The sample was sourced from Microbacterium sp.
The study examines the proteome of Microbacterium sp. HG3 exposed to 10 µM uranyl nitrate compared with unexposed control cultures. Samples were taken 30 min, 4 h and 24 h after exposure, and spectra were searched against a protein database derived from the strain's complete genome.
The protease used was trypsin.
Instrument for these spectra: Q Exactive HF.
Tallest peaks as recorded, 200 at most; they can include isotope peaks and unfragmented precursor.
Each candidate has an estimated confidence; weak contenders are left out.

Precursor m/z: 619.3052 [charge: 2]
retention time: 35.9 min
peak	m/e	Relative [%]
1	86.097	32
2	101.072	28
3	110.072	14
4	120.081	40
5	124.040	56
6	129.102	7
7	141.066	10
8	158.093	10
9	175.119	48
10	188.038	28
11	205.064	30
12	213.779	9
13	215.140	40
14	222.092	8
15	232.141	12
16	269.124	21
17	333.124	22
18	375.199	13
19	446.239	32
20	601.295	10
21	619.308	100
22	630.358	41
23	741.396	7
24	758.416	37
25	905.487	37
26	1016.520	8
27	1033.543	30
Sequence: GM(ox)QFQALAAER [99%]
Modifications: oxidation on M2; Calculated monoisotopic mass: 1236.5921 Da; Mass error: +3.0 ppm; Share of listed intensity explained: 75%; Measured neutral mass: 1236.596 Da
Peak annotations: precursor++ at 619.308, y1+ at 175.119, y6+ at 630.358, immonium F at 120.081, y7+ at 758.416, y8+ at 905.487, y4+ at 446.239, immonium L/I at 86.097, b2+ at 205.064, y9+ at 1033.543, immonium Q at 101.072, b3+ at 333.124, b3-CH4SO+ at 269.124, y3+ at 375.199, b2-CH4SO+ at 141.066, y1-NH3+ at 158.093, y9-NH3+ at 1016.520, y7-NH3+ at 741.396